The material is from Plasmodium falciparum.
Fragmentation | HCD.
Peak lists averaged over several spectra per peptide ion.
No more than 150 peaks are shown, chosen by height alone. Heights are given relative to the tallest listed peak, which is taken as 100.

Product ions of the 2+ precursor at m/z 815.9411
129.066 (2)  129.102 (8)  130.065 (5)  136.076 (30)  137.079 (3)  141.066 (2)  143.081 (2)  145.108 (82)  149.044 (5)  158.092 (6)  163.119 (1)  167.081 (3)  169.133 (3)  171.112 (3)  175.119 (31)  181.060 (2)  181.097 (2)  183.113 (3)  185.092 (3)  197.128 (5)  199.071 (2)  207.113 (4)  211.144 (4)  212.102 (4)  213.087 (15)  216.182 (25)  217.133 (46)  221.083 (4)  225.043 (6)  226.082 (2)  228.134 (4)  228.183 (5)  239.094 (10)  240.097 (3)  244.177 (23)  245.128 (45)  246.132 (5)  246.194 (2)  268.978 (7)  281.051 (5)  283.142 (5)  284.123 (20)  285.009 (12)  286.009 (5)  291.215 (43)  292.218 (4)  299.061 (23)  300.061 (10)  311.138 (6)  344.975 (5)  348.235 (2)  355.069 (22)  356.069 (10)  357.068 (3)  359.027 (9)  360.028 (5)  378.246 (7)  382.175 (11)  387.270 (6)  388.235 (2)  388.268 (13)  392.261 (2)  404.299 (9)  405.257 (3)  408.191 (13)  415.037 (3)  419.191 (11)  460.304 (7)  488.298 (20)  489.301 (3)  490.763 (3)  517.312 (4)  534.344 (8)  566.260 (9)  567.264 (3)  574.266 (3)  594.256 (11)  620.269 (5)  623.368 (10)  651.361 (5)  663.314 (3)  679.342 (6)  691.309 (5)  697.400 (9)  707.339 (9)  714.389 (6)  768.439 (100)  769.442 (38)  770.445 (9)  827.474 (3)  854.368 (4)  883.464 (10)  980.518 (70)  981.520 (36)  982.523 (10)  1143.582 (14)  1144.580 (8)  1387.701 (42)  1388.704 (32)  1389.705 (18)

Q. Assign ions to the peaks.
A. imm(Y) at 136.08; imm(Y) 13C at 137.08; whole tag at 145.11; y1-17 at 158.09; y1 at 175.12; internal PD-28 at 185.09; internal PD at 213.09; a1 at 216.18; internal PF-28 at 217.13; b1 at 244.18; internal PF at 245.13; internal PF 13C at 246.13; internal FY-28 at 283.14; internal PDA at 284.12; internal FY at 311.14; internal AYF at 382.18; y3 at 387.27; internal PFY at 408.19; a3 at 460.30; b3 at 488.30; b3 13C at 489.30; y8(2+) at 490.76; y4-17 at 517.31; y4 at 534.34; internal PDAYF at 594.26; internal PFYPD at 620.27; a4 at 623.37; b4 at 651.36; internal PFYPDA at 691.31; y5 at 697.40; internal PDAYFL at 707.34; y6 at 768.44; y6 13C at 769.44; y6 13C2 at 770.45; y7 at 883.46; y8 at 980.52; y8 13C at 981.52; y8 13C2 at 982.52; y9 at 1143.58; y9 13C at 1144.58; y11 at 1387.70; y11 13C at 1388.70; y11 13C2 at 1389.71

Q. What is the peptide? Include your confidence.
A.
- (+144.10)-VPFYPDAYFLVR - very high, 99%

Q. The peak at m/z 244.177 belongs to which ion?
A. m/z 244.177 = b1; the first residue (V), charge 1+.

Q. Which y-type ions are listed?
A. y1, y3, y4, y5, y6, y7, y8, y9 and y11.